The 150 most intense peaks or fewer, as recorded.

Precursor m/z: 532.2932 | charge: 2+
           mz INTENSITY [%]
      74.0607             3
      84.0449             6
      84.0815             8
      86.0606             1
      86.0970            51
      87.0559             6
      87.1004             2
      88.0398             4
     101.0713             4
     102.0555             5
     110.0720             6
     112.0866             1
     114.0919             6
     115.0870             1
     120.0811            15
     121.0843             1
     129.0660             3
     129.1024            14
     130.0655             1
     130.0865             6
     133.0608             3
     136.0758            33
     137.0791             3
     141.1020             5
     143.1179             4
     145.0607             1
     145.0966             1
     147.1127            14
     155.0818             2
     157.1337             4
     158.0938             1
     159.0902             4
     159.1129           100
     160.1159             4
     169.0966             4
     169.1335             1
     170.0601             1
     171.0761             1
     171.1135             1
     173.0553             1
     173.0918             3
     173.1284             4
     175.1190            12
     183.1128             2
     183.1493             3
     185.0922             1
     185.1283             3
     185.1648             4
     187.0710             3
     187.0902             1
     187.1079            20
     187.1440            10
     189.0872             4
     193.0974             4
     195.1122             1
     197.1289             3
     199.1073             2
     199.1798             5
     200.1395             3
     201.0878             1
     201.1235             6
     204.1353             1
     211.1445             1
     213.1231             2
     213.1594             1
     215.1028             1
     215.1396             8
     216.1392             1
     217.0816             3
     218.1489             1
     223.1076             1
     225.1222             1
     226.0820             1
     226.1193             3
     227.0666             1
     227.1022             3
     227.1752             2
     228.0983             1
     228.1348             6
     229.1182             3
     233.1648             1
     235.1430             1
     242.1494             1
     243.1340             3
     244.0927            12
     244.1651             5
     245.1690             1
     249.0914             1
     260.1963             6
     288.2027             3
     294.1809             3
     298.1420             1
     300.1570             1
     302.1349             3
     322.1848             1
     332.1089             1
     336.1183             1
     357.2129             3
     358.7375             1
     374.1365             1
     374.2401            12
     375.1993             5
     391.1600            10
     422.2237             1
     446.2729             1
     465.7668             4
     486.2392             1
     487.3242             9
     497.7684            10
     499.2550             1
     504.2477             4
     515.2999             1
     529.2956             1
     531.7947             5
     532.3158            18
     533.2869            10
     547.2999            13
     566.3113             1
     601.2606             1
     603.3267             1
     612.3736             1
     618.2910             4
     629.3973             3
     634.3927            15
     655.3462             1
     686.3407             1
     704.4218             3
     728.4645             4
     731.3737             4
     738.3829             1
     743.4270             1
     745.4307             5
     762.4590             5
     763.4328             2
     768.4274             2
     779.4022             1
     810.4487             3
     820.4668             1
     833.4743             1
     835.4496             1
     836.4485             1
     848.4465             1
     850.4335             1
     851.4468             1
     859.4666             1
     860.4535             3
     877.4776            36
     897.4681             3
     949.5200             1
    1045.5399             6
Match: SVDQFLNIK
Confidence in the match: very strong, 99%
Modified residues: none; Formula: C48H78N12O15; Theoretical neutral mass: 1062.5710 Da; Share of listed intensity explained: 53%; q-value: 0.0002; Protein: LSM complex subunit LSm2 (SMACR_12707, A0A8S9A990); Species: Sordaria macrospora; Precursor neutral mass: 1062.572 Da; Order not fixed by the main ion series: S1-V2
Fragment ions:
147.1127	y1
260.1963	y2
374.2401	y3
487.3242	y4
244.1651	y4²⁺
634.3927	y5
877.4776	y7
187.1079	b2
302.1349	b3
129.1024	y1-H2O
130.0865	y1-NH3
357.2129	y3-NH3
745.4307	y6-NH3
859.4666	y7-H2O
860.4535	y7-NH3
169.0966	b2-H2O
159.1129	a2
200.1395	internal LN-CO
215.1028	internal VD
228.1348	internal LN
244.0927	internal DQ
391.1600	internal DQF
504.2477	internal DQFL
84.0449	imm Q-NH3
84.0815	imm K-NH3
86.0970	imm L/I
87.0559	imm N
88.0398	imm D
101.0713	imm Q
120.0811	imm F
87.1004	imm L/I 13C
121.0843	imm F 13C
160.1159	a2 13C

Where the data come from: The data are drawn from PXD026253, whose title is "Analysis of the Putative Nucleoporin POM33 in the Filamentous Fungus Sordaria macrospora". Sample origin: Sordaria macrospora. Sample conditions: material: mycelium; medium: biomalt maize medium (BMM), liquid; time: 3 days growth; extract: anti-TagRFP-T pulldown, in-gel tryptic digest. Protease: trypsin. Analysis was carried out on Q Exactive HF. Peaks come from MaxQuant's processed lists, in which most multiply charged fragments are given as 1+.